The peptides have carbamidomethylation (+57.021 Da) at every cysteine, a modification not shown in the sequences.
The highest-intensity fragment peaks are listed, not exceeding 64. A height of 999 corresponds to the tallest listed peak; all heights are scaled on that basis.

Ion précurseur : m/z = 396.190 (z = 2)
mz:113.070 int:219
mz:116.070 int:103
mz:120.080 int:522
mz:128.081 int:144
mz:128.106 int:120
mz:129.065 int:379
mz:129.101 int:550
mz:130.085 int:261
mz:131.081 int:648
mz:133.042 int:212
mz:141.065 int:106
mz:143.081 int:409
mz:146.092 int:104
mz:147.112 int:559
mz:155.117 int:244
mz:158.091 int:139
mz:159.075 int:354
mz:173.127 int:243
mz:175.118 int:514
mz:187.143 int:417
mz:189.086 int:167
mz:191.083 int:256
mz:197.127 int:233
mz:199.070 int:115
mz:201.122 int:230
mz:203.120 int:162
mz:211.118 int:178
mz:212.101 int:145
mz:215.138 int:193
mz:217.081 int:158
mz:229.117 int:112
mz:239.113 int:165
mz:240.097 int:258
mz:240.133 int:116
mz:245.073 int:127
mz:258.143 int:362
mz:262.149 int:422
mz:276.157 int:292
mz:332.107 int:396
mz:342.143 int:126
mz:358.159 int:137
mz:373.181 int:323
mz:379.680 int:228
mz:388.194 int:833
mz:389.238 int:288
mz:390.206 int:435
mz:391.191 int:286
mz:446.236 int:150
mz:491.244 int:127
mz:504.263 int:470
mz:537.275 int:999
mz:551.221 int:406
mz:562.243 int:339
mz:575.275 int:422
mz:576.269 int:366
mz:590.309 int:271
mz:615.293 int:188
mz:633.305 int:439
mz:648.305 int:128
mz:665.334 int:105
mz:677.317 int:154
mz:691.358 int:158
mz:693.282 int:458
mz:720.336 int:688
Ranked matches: {"ASEDLEK": "98%"}
Elemental formula: C32H54N8O15
Theoretical neutral mass: 790.3709 Da
Intensity explained: 30%
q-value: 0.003
Measured neutral mass: 790.365 Da
Assignments: y1 (147.112) | y2 (276.157) | y3 (389.238) | y4 (504.263) | y5 (633.305) | y6 (720.336) | b2 (159.075) | y1-H2O (129.101) | y1-NH3 (130.085) | y2-H2O (258.143) | y5-H2O (615.293) | b2-H2O (141.065) | a2 (131.081) | internal SED (332.107) | internal EDL (358.159)

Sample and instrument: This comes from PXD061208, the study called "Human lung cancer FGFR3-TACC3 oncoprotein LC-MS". Source organism: Homo sapiens. Conditions of this sample: strain: A549; material: cell lysate immunoprecipitate; extract: anti-FLAG immunoprecipitation. The enzyme used for digestion was trypsin. For these measurements the instrument was Orbitrap Exploris 480 and fragmentation was done by HCD.